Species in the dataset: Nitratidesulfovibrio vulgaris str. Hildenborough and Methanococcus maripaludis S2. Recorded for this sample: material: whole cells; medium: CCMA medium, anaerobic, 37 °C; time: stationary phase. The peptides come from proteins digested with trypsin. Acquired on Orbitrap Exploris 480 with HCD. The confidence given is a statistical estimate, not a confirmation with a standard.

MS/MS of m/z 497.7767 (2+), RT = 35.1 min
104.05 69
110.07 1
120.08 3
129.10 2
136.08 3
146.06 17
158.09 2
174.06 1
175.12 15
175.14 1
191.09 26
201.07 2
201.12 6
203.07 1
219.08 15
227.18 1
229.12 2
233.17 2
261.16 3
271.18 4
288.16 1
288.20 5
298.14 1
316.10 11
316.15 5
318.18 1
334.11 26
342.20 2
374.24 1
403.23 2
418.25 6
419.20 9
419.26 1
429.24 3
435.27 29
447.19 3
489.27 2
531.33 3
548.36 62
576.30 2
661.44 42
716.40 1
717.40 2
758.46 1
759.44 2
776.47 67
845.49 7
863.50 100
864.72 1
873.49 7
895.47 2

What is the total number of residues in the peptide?
The peptide is 8 residues long.

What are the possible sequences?
MSDILFLR
Certainty: 99%

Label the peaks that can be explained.
104.05	Imm-M
120.08	Imm-F
158.09	y(1)-NH3
175.12	y(1)
191.09	a(2)
201.07	b(2)-H2O
201.12	internal DI-CO
203.07	internal SD
219.08	b(2)
227.18	internal IL
229.12	internal DI
233.17	internal LF-CO
261.16	internal LF
271.18	y(2)-NH3
288.20	y(2)
298.14	internal SDI-H2O
316.10	b(3)-H2O
316.15	internal SDI
334.11	b(3)
342.20	internal DIL
374.24	internal ILF
418.25	y(3)-NH3
419.20	a(4)
429.24	internal SDIL
435.27	y(3)
447.19	b(4)
489.27	internal DILF
531.33	y(4)-NH3
548.36	y(4)
661.44	y(5)
758.46	y(6)-H2O
759.44	y(6)-NH3
776.47	y(6)
845.49	y(7)-H2O
863.50	y(7)

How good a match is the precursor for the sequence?
theoretical_mz=497.7731; error=+7.1 ppm.